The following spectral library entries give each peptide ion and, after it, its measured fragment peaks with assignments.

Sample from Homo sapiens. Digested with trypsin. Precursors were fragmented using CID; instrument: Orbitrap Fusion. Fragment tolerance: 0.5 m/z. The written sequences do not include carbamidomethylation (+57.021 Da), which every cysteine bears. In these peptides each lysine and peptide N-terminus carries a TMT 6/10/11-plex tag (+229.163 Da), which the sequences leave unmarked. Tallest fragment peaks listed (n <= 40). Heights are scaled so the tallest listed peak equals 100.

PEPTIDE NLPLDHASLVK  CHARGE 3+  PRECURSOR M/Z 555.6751
[
peak 376.3 39 [y1]
peak 433.4 9
peak 442.4 17 [y6^2]
peak 446.6 20
peak 457.7 13
peak 460.4 86 [b6^2]
peak 475.3 50 [y2]
peak 476.4 11 [y2 M+1]
peak 482.0 13
peak 486.9 8 [b7-H2O^2]
peak 489.4 5
peak 495.9 100 [b7^2]
peak 499.4 5
peak 503.3 8
peak 530.5 32
peak 534.9 6
peak 538.1 7
peak 539.4 57 [b8^2]
peak 541.1 12
peak 543.7 30
peak 544.6 17
peak 546.7 26
peak 549.8 64 [prec-H2O^3]
peak 573.0 10
peak 582.1 10
peak 587.0 56 [b9-H2O^2]
peak 588.4 25 [y3]
peak 596.0 23 [b9^2 or y9-H2O^2]
peak 645.5 23 [b10^2]
peak 667.4 6 [b4]
peak 674.3 6
peak 675.3 71 [y4]
peak 676.3 17 [y4 M+1]
peak 746.3 27
peak 747.5 7
peak 753.8 10
peak 754.8 5
peak 755.9 12
peak 782.4 33 [b5]
peak 783.4 8 [b5 M+1]
]
Assignment confidence: 0.99

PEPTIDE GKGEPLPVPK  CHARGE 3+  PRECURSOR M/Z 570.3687
[
peak 376.3 26 [y1]
peak 401.9 13
peak 415.9 55 [b4^2]
peak 435.8 13
peak 445.3 16
peak 454.1 9
peak 464.4 15 [b5^2]
peak 473.4 73 [y2]
peak 474.3 14 [y2 M+1]
peak 507.0 38
peak 511.6 17
peak 515.8 11
peak 518.6 25
peak 520.9 100 [b6^2]
peak 534.9 27
peak 538.7 23
peak 540.0 8
peak 543.6 44
peak 547.5 12
peak 549.1 49
peak 552.6 22
peak 555.7 23
peak 558.4 40
peak 559.6 10
peak 560.3 12
peak 561.5 40
peak 564.4 20
peak 588.9 11
peak 604.9 11
peak 618.8 59 [b8^2]
peak 658.6 11
peak 669.4 36 [y4]
peak 670.4 11 [y4 M+1]
peak 673.3 10
peak 678.5 23
peak 688.2 12
peak 776.0 20
peak 776.9 15
peak 778.1 25
peak 879.4 11 [y6]
]
Assignment confidence: 0.95